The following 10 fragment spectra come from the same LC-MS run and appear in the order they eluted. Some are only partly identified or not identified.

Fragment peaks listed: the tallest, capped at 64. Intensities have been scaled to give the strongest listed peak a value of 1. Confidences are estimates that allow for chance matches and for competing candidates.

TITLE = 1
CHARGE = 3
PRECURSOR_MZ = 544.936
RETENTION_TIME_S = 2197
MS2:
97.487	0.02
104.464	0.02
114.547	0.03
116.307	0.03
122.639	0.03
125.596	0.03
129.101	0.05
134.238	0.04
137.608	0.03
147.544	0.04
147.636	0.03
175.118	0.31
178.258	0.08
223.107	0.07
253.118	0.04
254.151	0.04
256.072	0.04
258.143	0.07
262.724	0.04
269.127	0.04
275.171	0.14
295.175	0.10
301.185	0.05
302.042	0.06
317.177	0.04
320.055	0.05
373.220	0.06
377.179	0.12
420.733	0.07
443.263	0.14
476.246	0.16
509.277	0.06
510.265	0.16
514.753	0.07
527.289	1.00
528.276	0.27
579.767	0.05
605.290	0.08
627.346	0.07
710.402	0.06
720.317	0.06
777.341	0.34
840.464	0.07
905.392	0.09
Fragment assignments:
mz,ion
175.118,y1
377.179,y3
476.246,y4
509.277,b5-NH3
514.753,b10^2
605.290,y5
627.346,b6
710.402,b7-H2O
720.317,y6
777.341,y7
905.392,y8
Plausible peptides: {"GKRPSTTQGDEVSDR": "99%"}
Modified residues: none; Share of listed intensity explained: 32%; Neutral mass: 1631.786 Da

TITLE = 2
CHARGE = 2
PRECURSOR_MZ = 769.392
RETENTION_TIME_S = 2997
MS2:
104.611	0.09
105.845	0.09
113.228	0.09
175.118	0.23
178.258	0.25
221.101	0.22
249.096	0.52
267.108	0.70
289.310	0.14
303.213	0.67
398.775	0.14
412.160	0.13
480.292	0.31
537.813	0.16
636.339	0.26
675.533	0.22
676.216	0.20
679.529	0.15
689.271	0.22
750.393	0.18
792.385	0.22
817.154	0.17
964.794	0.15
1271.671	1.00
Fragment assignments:
mz,ion
249.096,b2-H2O
267.108,b2
480.292,y4
636.339,y11^2
1271.671,y11
Plausible peptides: {"EHPEIESVHPHVK": "60%"}
Neutral mass: 1536.769 Da

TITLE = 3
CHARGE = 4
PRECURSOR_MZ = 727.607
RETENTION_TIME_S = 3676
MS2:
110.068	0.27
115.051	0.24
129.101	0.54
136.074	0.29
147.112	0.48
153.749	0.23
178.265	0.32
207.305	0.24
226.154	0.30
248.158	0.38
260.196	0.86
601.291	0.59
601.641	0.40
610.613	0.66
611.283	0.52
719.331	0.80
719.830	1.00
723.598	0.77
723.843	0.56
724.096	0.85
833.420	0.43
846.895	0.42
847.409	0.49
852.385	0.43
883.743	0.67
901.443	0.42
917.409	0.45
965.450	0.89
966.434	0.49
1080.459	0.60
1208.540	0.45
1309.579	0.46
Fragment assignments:
mz,ion
110.068,imm. H
129.101,y1-H2O
136.074,imm. Y
147.112,y1
226.154,b2
260.196,y2
846.895,b15^2
852.385,y7
965.450,y8
Plausible peptides: {"KPTNTLQGTNHAYHEHILNTDM[Oxidation]DLK": "90%"}
Modified residues: oxidation on M22; Share of listed intensity explained: 27%; Neutral mass: 2906.399 Da

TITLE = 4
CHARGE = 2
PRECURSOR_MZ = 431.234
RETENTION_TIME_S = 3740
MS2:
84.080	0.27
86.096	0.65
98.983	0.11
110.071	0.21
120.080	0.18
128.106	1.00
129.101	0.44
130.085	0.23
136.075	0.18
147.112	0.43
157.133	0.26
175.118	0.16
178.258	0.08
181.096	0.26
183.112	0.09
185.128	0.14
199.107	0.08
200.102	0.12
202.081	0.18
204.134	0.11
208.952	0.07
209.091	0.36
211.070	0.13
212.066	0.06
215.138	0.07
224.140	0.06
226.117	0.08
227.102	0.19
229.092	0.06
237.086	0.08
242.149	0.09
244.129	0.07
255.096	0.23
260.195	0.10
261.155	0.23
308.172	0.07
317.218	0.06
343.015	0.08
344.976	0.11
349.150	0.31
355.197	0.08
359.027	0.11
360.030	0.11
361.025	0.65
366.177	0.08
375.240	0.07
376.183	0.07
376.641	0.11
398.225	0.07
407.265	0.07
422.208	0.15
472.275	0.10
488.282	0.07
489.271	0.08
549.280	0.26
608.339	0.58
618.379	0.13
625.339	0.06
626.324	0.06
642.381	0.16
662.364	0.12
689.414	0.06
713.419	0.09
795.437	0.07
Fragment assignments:
mz,ion
86.096,imm. L/I
175.118,y1
200.102,b3
375.240,y3
549.280,y4
662.364,y5
Plausible peptides: {"AGALC[+71.0371]LSR": "90%"}
Neutral mass: 860.453 Da

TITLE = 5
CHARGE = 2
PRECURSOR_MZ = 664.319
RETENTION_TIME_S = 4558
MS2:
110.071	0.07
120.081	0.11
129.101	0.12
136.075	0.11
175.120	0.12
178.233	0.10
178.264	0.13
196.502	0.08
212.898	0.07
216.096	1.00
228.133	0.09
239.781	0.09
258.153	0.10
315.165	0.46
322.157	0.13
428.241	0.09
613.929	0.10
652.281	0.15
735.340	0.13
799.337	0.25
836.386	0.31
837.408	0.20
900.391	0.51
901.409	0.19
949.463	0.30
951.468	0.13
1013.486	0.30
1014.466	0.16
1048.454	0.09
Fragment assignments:
mz,ion
120.081,imm. F
175.120,y1
216.096,b2
315.165,b3
322.157,y2
652.281,y5
799.337,y6
900.391,y7
1013.486,y8
Plausible peptides: {"TNVLTFNTDM[Oxidation]R": "99%"}
Modified residues: oxidation on M10; Share of listed intensity explained: 53%; Neutral mass: 1326.623 Da

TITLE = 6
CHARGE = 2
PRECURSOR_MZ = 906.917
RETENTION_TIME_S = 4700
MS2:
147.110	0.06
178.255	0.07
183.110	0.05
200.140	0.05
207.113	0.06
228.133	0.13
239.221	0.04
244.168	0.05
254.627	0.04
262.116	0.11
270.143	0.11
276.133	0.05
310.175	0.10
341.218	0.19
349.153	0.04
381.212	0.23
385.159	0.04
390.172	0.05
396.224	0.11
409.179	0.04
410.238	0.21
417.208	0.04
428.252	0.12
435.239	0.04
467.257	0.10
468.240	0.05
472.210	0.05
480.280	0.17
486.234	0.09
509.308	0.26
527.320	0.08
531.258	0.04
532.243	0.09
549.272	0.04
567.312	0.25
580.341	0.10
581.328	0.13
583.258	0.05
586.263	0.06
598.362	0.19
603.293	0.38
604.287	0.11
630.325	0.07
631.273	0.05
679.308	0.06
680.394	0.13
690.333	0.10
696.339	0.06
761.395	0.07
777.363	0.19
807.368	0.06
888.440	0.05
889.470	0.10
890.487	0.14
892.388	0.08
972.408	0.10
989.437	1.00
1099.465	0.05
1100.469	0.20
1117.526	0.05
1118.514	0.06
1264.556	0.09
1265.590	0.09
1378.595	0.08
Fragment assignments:
mz,ion
147.110,y1
183.110,b2-H2O
200.140,y2-H2O
270.143,b3-H2O
276.133,int. FQ
349.153,int. SFN
417.208,b4-H2O
531.258,b5-H2O
532.243,b5-NH3
549.272,b5
586.263,y5-NH3
603.293,y5
679.308,b6-NH3
690.333,y6
696.339,b6
777.363,y7
807.368,b7-NH3
892.388,y8
972.408,y9-NH3
989.437,y9
1099.465,y10-H2O
1100.469,y10-NH3
1264.556,y11
1378.595,y12
Plausible peptides: {"LSSFNFQPDSSPC[+71.0371]NAK": "90%"}
Neutral mass: 1811.819 Da

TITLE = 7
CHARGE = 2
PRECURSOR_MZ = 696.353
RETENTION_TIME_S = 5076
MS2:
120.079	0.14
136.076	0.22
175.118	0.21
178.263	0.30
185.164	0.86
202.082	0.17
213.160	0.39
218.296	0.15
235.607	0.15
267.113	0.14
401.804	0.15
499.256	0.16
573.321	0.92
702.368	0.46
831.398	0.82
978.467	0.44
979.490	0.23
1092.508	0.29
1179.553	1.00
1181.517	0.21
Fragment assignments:
mz,ion
120.079,imm. F
175.118,y1
185.164,a2
202.082,int. SN
213.160,b2
573.321,y5
702.368,y6
831.398,y7
978.467,y8
1092.508,y9
1179.553,y10
Plausible peptides: {"VLSNFEEPGLMR": "99%"}
Modified residues: none; Share of listed intensity explained: 77%; Neutral mass: 1390.691 Da

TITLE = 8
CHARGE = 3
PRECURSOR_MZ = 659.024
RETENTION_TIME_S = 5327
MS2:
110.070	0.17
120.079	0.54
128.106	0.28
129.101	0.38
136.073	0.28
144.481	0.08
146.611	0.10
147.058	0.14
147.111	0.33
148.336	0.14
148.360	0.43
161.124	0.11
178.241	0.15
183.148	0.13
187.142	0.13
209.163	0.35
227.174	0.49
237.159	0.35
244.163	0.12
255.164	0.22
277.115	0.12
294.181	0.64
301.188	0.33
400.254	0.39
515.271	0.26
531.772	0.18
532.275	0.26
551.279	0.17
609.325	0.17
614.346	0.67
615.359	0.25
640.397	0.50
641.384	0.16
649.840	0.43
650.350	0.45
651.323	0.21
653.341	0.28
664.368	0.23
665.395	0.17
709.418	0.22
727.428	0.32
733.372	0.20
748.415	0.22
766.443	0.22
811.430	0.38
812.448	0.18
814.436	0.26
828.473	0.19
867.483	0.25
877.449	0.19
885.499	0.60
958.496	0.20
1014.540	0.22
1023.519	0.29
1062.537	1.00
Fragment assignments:
mz,ion
120.079,imm. F
129.101,y1-H2O
147.111,y1
244.163,y2
301.188,y3
400.254,y4
515.271,y5
614.346,y6
640.397,b6
653.341,precursor-NH3^3
709.418,y7-H2O
727.428,y7
814.436,b7
828.473,y8
867.483,y9-H2O
885.499,y9
1014.540,y10
Plausible peptides: {"KPLSTIC[+71.0371]FEGTIVDVGPK": "90%"}
Neutral mass: 1974.050 Da

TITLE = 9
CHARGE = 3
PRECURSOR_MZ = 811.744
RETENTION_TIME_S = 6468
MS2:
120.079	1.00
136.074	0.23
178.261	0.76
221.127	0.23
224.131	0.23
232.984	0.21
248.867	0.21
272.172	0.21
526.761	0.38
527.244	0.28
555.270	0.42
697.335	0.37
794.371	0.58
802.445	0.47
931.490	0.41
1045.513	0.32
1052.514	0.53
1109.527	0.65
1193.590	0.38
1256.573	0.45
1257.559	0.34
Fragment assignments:
mz,ion
120.079,imm. F
221.127,a2
526.761,y9^2
555.270,y10^2
931.490,b9
1052.514,y9
1109.527,y10
1256.573,y11
Plausible peptides: {"FTLSTINPGFVFGPQM[Oxidation]FADSLK": "60%"}
Neutral mass: 2432.210 Da

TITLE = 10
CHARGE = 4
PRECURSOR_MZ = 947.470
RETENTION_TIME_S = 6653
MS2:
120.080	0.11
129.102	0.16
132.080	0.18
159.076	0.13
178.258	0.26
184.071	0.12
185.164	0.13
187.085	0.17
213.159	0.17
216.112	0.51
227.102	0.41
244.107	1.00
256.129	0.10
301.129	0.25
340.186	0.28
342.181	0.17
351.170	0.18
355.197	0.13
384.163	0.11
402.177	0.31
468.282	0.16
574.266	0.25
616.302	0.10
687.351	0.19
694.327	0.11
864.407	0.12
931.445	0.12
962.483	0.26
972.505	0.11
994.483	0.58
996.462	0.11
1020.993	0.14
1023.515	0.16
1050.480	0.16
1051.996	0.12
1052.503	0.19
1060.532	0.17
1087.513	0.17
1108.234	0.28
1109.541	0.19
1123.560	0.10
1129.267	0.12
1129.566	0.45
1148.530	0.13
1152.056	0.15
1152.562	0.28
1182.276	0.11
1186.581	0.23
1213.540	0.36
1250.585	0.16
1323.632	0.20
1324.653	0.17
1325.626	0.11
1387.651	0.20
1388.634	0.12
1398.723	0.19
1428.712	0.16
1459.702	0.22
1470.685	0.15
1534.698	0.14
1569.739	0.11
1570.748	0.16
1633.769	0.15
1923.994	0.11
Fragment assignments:
mz,ion
120.080,imm. F
129.102,y1-H2O
216.112,a2
244.107,b2
256.129,int. GTP
301.129,b3
340.186,int. PEI
351.170,y3
355.197,int. PSAV
384.163,b4-H2O
402.177,b4
468.282,int. PEIK
694.327,y11^2
962.483,y17-CH4SO^2
994.483,y17^2
1023.515,y9-CH4SO
1051.996,y18^2
1052.503,y18^2 iso1
1087.513,y9
1129.566,b10
1152.056,y20^2
1152.562,y20^2 iso1
1186.581,y10-CH4SO
1250.585,y10
1323.632,y11-CH4SO
1534.698,y12
1633.769,y13
Plausible peptides: {"GWGTPEIKPYQNLSLDPSAVVFHYAFELFEGM[Oxidation]K": "90%"}
Modified residues: oxidation on M32; Share of listed intensity explained: 52%; Neutral mass: 3785.851 Da

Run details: Experimental condition: organism: Saccharomyces cerevisiae. The enzyme used for digestion was trypsin. The data were collected using HCD fragmentation.